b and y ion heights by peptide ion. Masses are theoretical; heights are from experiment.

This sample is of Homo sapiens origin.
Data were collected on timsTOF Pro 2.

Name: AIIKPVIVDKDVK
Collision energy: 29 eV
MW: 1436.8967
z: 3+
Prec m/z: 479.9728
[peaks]
489.303 682 = y4,
506.806 682 = y9^2,
523.360 365 = b5,
596.869 777 = b11^2,
604.330 412 = y5,
622.429 999 = b6,
703.398 190 = y6,
816.483 174 = y7,
915.551 444 = y8,
1012.604 571 = y9
END

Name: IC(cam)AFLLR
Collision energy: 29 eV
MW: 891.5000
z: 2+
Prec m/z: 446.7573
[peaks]
288.203 392 = y2,
345.159 999 = b3,
401.287 619 = y3,
492.228 139 = b4,
548.355 721 = y4,
619.393 923 = y5,
779.423 341 = y6
END

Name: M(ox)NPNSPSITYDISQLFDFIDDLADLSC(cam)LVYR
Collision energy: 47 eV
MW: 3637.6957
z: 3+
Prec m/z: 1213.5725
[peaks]
338.182 433 = y2,
437.251 188 = y3,
710.365 283 = y5,
797.397 603 = y6,
910.482 509 = y7,
1025.508 810 = y8,
1096.546 999 = y9,
1439.683 471 = y12
END

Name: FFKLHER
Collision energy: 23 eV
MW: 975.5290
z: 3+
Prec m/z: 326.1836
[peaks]
304.162 80 = y2,
337.195 87 = b5^2,
441.220 999 = y3,
554.305 442 = y4,
682.399 80 = y5
END

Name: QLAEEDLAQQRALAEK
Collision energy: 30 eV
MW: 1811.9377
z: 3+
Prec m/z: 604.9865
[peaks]
242.150 209 = b2,
347.193 466 = y3,
442.230 219 = b4,
564.330 238 = y10^2,
621.844 285 = y11^2,
677.341 257 = b12^2,
686.365 999 = y12^2,
750.886 95 = y13^2,
786.405 590 = y14^2,
842.947 419 = y15^2
END

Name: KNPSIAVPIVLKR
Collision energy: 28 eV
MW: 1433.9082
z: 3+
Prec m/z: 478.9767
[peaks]
303.214 319 = y2,
404.240 700 = b8^2,
416.298 597 = y3,
427.230 76 = b4,
515.366 631 = y4,
540.314 76 = b5,
611.351 284 = b6,
628.450 326 = y5,
710.420 76 = b7,
725.503 999 = y6,
824.572 69 = y7,
895.609 319 = y8
END